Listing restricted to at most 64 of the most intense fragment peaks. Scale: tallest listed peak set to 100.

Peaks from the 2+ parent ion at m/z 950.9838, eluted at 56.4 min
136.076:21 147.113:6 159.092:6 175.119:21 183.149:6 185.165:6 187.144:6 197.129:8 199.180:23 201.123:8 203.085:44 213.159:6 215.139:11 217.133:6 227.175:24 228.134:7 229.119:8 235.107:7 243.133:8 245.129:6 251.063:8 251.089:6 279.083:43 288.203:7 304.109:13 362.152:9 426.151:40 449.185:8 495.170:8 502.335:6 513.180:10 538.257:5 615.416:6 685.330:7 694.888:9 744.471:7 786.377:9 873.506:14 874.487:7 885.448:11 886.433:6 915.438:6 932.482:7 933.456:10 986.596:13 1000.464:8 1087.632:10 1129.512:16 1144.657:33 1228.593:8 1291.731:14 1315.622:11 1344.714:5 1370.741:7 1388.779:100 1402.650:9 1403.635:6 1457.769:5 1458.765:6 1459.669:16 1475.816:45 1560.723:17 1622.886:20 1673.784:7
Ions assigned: 175.119 y1; 187.144 internal TI-CO; 197.129 internal TI-H2O; 199.180 internal IL-CO; 215.139 internal TI; 217.133 internal PF-CO; 227.175 internal IL; 235.107 internal FS; 243.133 internal IE; 245.129 internal PF; 251.089 a2; 279.083 b2; 288.203 y2; 362.152 b3-CH4SO; 426.151 b3; 449.185 b4-CH4SO; 495.170 b4-H2O; 502.335 y4; 513.180 b4; 615.416 y5; 694.888 y12++; 744.471 y6; 873.506 y7; 986.596 y8; 1087.632 y9; 1144.657 y10; 1291.731 y11; 1370.741 y12-H2O; 1388.779 y12; 1458.765 y13-NH3; 1475.816 y13; 1622.886 y14
Peptide matches:
1. M[+15.9949]MFSPFGTIEELTILR (confidence 0.50)
2. MM[+15.9949]FSPFGTIEELTILR (confidence 0.45)
The site of the modification is ambiguous.
Precursor neutral mass: 1899.953 Da

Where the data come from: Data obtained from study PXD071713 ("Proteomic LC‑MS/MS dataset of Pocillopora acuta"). Biological source: Pocillopora acuta. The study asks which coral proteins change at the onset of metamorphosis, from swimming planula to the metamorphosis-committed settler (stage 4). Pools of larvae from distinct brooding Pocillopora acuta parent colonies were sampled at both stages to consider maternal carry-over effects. Pools of 10 larvae extracted with TFA and neutralised with Tris, reduced (TCEP), alkylated (chloroacetamide), trypsin-digested and C18-desalted. NanoLC on CSH C18 with a 45 min gradient, Q Exactive HF, positive ESI, Top20 DDA. Sample conditions: material: whole larvae (pool of 10); time: planula larva. Protease used: trypsin. The measurements used Q Exactive HF as the mass spectrometer and HCD for fragmentation.